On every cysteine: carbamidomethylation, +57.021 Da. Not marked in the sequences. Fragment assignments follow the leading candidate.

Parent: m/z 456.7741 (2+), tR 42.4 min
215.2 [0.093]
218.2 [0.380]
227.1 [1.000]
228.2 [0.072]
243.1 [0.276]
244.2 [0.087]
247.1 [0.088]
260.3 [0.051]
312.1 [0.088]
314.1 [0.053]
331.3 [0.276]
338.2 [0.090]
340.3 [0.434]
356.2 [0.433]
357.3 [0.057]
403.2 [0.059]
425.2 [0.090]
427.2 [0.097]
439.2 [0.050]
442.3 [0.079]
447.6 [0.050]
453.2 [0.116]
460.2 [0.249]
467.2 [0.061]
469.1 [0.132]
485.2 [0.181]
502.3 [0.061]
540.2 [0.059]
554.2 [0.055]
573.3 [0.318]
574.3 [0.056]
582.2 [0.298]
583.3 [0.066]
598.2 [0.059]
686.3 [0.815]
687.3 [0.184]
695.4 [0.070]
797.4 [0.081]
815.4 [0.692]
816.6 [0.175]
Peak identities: 260.3 is y2 +LK; 502.3 is y4 +IE; 573.3 is y5 +A; 686.3 is y6 +L; 815.4 is y7 +E; 227.1 is b2 +PE; 340.3 is b3 +L; 485.2 is y4-NH3; 797.4 is y7-H2O; 312.1 is a3; 574.3 is y5 M+1; 687.3 is y6 M+1; 816.6 is y7 M+1
Sequence: PELAIELK (0.45); alternatively EPLAIELK (0.30)
These differ by one swap of neighbours.

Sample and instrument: Species of origin: Bacillus subtilis subsp. subtilis NCIB 3610 = ATCC 6051 = DSM 10. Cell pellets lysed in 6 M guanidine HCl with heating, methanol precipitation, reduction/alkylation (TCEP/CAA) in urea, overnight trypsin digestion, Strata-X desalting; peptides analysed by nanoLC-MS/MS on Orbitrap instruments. Sample conditions: strain: NCIB 3610; material: pellicle biofilm cells; time: 28 h. Proteolytic enzyme: trypsin. Tandem mass spectra were obtained by HCD. Low-resolution MS/MS; allow 0.5 m/z on fragment masses.